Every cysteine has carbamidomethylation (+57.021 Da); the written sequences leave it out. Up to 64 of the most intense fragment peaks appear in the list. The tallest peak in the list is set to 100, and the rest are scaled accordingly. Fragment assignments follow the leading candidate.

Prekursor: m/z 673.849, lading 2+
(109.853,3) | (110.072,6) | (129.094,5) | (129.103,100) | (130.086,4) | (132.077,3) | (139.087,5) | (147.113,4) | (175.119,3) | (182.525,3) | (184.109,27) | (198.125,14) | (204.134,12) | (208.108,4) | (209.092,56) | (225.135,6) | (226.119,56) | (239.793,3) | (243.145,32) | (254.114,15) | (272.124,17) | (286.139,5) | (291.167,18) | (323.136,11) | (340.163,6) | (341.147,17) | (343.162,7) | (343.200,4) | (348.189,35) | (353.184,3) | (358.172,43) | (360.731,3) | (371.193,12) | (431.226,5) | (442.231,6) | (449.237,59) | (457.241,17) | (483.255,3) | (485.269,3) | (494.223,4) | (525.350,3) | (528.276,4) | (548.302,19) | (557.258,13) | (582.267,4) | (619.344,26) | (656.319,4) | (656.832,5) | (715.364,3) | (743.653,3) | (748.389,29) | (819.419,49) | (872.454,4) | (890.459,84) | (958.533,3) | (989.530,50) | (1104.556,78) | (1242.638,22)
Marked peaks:
- 147.11: y1
- 204.13: y2
- 291.17: y3
- 348.19: y4
- 449.24: y5
- 548.30: y6
- 619.34: y7
- 748.39: y8
- 819.42: y9
- 890.46: y10
- 989.53: y11
- 1104.56: y12
- 243.15: b2
- 358.17: b3
- 457.24: b4
- 528.28: b5
- 129.10: y1-H2O
- 130.09: y1-NH3
- 431.23: y5-H2O
- 872.45: y10-H2O
- 225.14: b2-H2O
- 226.12: b2-NH3
- 340.16: b3-H2O
- 341.15: b3-NH3
- 254.11: int(AAE-H2O)
- 272.12: int(AAE)
- 286.14: int(DVA)
- 343.16: int(AAEA)
- 343.20: int(KDV)
- 371.19: int(VAAE)
Top candidate: NKDVAAEAVTGSGK
Confidence in the match: firm
Mods: none
Elemental formula: C55H95N17O22
Matched intensity: 78%
Cleavages seen: 12 of 13
From protein: ATP-dependent RNA helicase DDX55 (DDX55, Q8NHQ9)
Protein positions: 46-59
Organism: Homo sapiens

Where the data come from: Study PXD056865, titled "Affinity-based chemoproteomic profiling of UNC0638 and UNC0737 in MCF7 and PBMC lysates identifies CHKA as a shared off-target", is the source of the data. Material from Homo sapiens was analysed. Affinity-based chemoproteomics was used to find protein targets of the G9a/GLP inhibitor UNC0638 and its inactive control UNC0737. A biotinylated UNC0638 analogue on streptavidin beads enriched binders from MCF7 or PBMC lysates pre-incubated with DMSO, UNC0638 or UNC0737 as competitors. Sample details: strain: MCF7; material: whole cell lysate; extract: affinity pull-down on immobilised UNC0965 (biotinylated UNC0638). The digestion used trypsin. Measurements were performed with Q Exactive as the instrument. The software merged each recognised isotope cluster into one peak at charge 1.